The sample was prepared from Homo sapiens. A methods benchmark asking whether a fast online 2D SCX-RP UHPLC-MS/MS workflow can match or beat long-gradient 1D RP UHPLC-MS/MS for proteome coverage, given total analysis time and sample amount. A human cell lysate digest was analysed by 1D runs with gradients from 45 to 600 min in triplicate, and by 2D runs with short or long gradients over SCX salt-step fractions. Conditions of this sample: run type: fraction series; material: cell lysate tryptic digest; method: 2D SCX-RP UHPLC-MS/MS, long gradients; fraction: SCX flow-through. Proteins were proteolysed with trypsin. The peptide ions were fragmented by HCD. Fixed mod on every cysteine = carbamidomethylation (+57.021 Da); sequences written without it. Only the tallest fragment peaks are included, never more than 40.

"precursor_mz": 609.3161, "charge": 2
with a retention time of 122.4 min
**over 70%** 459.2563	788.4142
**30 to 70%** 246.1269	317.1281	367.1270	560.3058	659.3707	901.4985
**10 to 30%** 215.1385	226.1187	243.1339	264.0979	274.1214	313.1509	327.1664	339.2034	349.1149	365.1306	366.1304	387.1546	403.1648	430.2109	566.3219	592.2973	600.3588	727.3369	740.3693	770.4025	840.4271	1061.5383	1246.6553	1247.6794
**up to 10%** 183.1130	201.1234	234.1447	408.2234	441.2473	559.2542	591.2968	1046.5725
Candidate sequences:
1. [+43.0058]-LCIEVTPQSK | firm
PTMs: carbamylation on the N-terminus
Calculated monoisotopic mass: 1216.6122 Da
Precursor mass error: +4.5 ppm
Intensity explained: 69%
Bonds covered: 7 of 9
Protein match: ATP-binding cassette sub-family E member 1 (ABCE1, P61221)
Residues: 37-46
Residues the ladder does not order: P7-Q8, S9-K10
Peak identities:
y7: 788.4142
y4: 459.2563
b2: 317.1281
y8: 901.4985
y5: 560.3058
y6: 659.3707
int. CI-CO: 246.1269
int. CI: 274.1214
int. PQ: 226.1187
y9: 1061.5383
int. CIE: 403.1648
int. PQS: 313.1509
int. IE-CO: 215.1385
b3: 430.2109
y7-H2O: 770.4025
int. TPQ: 327.1664
int. IE: 243.1339
b4: 559.2542
y4-H2O: 441.2473
y2: 234.1447
int. VT: 201.1234
int. VT-H2O: 183.1130